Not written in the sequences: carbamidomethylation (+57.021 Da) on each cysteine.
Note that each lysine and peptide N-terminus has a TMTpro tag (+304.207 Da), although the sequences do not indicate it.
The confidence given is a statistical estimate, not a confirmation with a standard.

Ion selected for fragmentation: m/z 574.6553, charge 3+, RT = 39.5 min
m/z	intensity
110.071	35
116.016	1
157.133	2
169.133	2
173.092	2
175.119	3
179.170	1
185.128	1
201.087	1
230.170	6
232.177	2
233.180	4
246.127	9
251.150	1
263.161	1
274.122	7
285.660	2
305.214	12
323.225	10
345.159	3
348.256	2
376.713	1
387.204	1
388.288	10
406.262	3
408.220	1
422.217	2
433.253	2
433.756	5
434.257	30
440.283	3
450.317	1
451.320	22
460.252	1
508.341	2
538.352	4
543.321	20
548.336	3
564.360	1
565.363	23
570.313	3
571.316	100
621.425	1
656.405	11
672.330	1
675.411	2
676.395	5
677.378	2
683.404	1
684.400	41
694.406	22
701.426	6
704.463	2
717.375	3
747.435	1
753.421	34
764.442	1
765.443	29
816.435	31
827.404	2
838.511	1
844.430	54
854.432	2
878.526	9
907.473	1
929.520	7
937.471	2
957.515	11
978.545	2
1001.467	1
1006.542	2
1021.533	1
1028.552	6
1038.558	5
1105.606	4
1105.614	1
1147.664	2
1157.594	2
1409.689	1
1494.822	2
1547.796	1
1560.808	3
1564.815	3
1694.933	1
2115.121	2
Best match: EHLCLAENK, confident
Modified residues: only the fixed ones | Share of listed intensity explained: 77% | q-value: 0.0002 | From protein: Testis-specific gene 10 protein (Tsga10, Q9Z220) | Location: 612-620 | Protein's organism: Rattus norvegicus | Observed mass: 1720.944 Da
Annotated peaks: y1 = 451.320, y2 = 565.363, y3 = 694.406, y4 = 765.443, y5 = 878.526, y6 = 1038.558, b1 = 434.257, b2 = 571.316, b3 = 684.400, b4 = 844.430, b5 = 957.515, b6 = 1028.552, b7 = 1157.594, y2-NH3 = 548.336, y3-H2O = 676.395, y3-NH3 = 677.378, y4-H2O = 747.435, y6-NH3 = 1021.533, a1 = 406.262, a2 = 543.321, a3 = 656.405, a4 = 816.435, a5 = 929.520, LA-CO internal = 157.133, AE-CO internal = 173.092, LA internal = 185.128, AE internal = 201.087, LC-CO internal = 246.127, HL internal = 251.150, LC internal = 274.122, CLA internal = 345.159, LCL internal = 387.204, Imm-H = 110.071, tag ion = 305.214

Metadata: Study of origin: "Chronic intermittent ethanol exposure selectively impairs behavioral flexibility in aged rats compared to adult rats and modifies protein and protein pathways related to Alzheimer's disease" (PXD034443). Organism: Rattus norvegicus. Experimental condition: material: hippocampus; time: aged (70 weeks old at start); tmt mix: ethanol gavage and water gavage rats; fraction: 23. The digest was prepared with trypsin. Spectra from Q Exactive HF.